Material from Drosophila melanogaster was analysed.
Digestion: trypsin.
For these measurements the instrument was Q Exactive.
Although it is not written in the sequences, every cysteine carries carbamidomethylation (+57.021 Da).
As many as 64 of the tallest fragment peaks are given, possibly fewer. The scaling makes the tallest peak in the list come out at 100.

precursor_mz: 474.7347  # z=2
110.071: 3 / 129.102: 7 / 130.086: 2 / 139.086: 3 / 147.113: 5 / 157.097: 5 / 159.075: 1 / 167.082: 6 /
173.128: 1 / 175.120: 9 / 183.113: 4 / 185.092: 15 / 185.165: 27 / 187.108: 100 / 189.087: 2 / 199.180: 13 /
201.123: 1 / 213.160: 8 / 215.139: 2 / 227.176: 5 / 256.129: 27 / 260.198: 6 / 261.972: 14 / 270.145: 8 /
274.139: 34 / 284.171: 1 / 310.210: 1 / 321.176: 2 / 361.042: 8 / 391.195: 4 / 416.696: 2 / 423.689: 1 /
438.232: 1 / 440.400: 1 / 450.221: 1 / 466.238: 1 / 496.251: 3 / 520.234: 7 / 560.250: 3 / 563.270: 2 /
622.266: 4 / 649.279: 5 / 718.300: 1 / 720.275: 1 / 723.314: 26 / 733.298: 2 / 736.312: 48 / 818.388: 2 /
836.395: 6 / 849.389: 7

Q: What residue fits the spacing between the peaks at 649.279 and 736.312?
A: That is a gap of 87.033, so it matches serine (S) (residue mass 87.032).

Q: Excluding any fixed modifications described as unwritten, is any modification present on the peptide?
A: No modification to report.

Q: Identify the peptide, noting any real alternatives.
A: VLSEETDR, very high, 99%

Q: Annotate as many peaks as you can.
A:
* 175.120 = y1
* 185.165 = a2
* 213.160 = b2
* 391.195 = y3
* 416.696 = y7-17^2+
* 520.234 = y4
* 649.279 = y5
* 718.300 = y6-18
* 736.312 = y6
* 849.389 = y7

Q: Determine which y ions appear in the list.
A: y1, y3, y4, y5, y6 and y7.

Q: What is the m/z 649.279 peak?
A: The ion y5 accounts for m/z 649.279: the last 5 residues (EETDR), charge 1+.